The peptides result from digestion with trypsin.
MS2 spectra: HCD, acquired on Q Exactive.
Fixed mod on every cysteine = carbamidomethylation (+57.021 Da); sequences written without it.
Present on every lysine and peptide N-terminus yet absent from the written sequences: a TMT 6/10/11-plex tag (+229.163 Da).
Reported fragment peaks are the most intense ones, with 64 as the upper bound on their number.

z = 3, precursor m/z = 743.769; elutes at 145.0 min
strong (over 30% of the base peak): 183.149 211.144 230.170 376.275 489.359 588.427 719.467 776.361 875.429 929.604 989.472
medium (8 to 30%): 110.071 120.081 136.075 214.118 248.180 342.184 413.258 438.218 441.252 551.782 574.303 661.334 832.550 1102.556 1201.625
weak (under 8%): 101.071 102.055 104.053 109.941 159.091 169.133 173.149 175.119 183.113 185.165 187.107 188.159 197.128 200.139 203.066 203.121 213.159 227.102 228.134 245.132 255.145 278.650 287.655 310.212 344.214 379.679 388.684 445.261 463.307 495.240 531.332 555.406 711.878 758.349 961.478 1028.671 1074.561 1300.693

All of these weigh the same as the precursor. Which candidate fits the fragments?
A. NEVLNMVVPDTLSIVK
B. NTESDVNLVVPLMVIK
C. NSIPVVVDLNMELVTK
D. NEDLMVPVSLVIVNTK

B, namely NTESDVNLVVPLMVIK. Matched b and y ion counts: 3 for A, 17 for B, 2 for C and 2 for D.

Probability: 99%
Peak annotations: 102.06 -> imm. E, 104.05 -> imm. M, 169.13 -> VP-CO internal, 183.15 -> PL-CO internal, 185.17 -> LV-CO internal, 197.13 -> VP internal, 200.14 -> NL-CO internal, 203.07 -> SD internal, 211.14 -> PL internal, 213.16 -> LV internal, 214.12 -> VN internal, 228.13 -> NL internal, 230.17 -> cleaved tag, 245.13 -> LM internal, 310.21 -> VPL internal, 342.18 -> PLM internal, 344.21 -> b1, 376.28 -> y1, 441.25 -> VPLM internal, 445.26 -> b2, 489.36 -> y2, 574.30 -> b3, 588.43 -> y3, 661.33 -> b4, 719.47 -> y4, 758.35 -> b5-H2O, 776.36 -> b5, 832.55 -> y5, 875.43 -> b6, 929.60 -> y6, 961.48 -> a7, 989.47 -> b7, 1028.67 -> y7, 1074.56 -> a8, 1102.56 -> b8, 1201.63 -> b9, 1300.69 -> b10